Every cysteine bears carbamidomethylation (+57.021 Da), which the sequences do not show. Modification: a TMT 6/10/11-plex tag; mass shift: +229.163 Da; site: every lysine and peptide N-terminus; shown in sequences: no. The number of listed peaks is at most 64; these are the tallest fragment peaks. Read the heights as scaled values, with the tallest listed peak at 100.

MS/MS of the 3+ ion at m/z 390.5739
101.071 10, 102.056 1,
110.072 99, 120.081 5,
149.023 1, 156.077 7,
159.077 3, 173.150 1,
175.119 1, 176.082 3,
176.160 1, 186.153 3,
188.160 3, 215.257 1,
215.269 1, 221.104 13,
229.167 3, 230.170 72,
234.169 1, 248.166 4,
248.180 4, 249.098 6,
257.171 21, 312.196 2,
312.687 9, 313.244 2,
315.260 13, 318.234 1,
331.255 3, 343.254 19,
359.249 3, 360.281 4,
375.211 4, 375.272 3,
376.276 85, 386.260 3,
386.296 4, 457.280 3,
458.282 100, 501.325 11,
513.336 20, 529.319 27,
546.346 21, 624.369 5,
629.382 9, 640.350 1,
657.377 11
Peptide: DIAAGHK (prob. 0.90)
Calculated mass: 1168.6970 Da; Share of listed intensity explained: 75%; Neutral mass: 1168.700 Da
Ions assigned: [(110.072, "imm. H"), (230.170, "whole tag"), (257.171, "y2²⁺"), (312.687, "y4-NH3²⁺"), (359.249, "y1-NH3"), (376.276, "y1"), (458.282, "b2"), (501.325, "a3"), (513.336, "y2"), (529.319, "b3"), (624.369, "y4-NH3"), (629.382, "a5"), (657.377, "b5")]

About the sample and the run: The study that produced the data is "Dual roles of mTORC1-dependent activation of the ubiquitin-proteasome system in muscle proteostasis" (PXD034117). Species sampled: Mus musculus. Experimental condition: material: skeletal muscle. Protease for the digest: trypsin. Mass spectrometer used: Q Exactive HF.